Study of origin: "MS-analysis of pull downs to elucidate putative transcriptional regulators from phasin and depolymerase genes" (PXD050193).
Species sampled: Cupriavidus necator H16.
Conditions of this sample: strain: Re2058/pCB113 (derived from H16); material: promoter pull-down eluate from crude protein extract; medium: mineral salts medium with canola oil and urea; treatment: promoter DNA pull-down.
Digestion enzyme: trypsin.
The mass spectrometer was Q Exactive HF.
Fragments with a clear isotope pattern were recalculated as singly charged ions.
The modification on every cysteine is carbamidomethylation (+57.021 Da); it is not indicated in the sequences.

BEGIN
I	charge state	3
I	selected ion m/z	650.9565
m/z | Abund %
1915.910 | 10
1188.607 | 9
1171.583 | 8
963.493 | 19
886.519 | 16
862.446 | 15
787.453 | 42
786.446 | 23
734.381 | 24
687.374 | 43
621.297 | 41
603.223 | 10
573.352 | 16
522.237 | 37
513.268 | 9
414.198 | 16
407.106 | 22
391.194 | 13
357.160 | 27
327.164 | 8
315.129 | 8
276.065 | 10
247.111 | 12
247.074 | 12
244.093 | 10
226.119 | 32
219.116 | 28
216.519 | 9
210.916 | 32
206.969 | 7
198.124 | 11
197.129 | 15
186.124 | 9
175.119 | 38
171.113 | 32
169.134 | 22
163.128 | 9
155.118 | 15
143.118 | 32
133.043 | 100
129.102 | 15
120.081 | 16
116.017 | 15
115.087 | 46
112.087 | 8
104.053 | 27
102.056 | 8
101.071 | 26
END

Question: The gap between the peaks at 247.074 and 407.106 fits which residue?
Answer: The gap comes to 160.032. The residue that fits is cysteine (C) with carbamidomethylation, residue mass 160.031.

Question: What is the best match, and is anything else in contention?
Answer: MDCPVCPQTQLVMSER [99%]

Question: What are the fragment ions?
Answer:
ion	m/z
immonium C(cam)	133.043
y5	621.297
y1	175.119
y4	522.237
int(CPV)	357.160
immonium M	104.053
immonium Q	101.071
y6	734.381
b3	407.106
y8	963.493
y7	862.446
y3	391.194
b2	247.074
b5	603.223
y10	1188.607
y10-NH3	1171.583
immonium R-NH3	112.087
int(PQT)	327.164
immonium E	102.056

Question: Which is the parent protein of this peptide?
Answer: Transcription factor zinc-finger domain-containing protein (H16_B1492, Q0K144), residues 1 to 16.

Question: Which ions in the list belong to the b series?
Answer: b2, b3 and b5.

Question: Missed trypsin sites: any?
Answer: None were missed.

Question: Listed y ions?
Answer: y1, y3, y4, y5, y6, y7, y8 and y10.